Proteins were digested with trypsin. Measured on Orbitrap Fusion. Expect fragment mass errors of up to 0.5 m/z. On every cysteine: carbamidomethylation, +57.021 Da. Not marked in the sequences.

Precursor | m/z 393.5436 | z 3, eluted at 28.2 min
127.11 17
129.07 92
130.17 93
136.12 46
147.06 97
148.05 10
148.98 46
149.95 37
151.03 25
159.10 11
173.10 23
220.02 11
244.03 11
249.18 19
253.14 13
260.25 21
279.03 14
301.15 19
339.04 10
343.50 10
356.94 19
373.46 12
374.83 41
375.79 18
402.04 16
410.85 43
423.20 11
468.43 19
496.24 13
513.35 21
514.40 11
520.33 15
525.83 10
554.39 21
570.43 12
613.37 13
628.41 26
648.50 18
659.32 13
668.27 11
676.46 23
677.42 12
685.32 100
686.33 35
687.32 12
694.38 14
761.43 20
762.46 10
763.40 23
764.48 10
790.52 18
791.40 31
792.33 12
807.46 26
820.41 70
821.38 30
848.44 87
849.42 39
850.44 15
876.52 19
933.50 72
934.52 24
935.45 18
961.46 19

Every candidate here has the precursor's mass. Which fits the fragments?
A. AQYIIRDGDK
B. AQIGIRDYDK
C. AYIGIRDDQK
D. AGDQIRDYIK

Best fit: D
Ion types: b and y; matched: 3 for A, 2 for B, 3 for C and 12 for D.

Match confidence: very high
Assigned peaks:
b2	129.07
imm Y	136.12
y1	147.06
b3	244.03
y2	260.25
y3	423.20
y7++	468.43
y4-H2O	520.33
y8++	525.83
y9++	554.39
y5	694.38
y6	807.46